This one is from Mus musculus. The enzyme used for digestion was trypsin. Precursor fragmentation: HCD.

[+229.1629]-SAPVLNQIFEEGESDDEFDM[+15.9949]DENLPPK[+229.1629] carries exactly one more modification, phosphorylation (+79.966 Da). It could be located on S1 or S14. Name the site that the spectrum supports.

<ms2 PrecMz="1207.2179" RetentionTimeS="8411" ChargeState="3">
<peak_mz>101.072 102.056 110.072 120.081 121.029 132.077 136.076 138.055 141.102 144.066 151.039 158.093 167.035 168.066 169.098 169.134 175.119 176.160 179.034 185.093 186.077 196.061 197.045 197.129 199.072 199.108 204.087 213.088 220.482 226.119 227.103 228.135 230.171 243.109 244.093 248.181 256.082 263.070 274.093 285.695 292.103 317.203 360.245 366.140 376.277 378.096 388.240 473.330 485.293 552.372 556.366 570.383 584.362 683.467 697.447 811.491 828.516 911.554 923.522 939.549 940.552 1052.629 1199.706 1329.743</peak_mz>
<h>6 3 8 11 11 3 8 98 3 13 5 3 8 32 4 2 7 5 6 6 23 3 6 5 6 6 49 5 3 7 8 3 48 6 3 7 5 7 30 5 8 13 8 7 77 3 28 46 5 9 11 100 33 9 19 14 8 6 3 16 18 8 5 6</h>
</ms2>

Checked against b(2) at 388.240, b(4) at 584.362 and b(5) at 697.447: S14 fits, no fit for S1. The site turns out to be S14: [+229.1629]-SAPVLNQIFEEGES[+79.9663]DDEFDM[+15.9949]DENLPPK[+229.1629].

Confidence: very high
Marked peaks: 376.277 y(1) | 473.330 y(2) | 570.383 y(3) | 285.695 y(3)++ | 683.467 y(4) | 317.203 b(1) | 388.240 b(2) | 485.293 b(3) | 584.362 b(4) | 697.447 b(5) | 811.491 b(6) | 939.549 b(7) | 1052.629 b(8) | 1199.706 b(9) | 552.372 y(3)-H2O | 360.245 a(2) | 556.366 a(4) | 911.554 a(7) | 141.102 AP-CO internal | 169.098 AP internal | 169.134 PV-CO internal | 197.129 PV internal | 228.135 LN internal | 243.109 NQ internal | 244.093 EN internal | 263.070 DM[+15.9949] internal | 378.096 DM[+15.9949]D internal | 101.072 Imm-Q | 102.056 Imm-E | 120.081 Imm-F | 230.171 tag ion | 940.552 b(7) iso1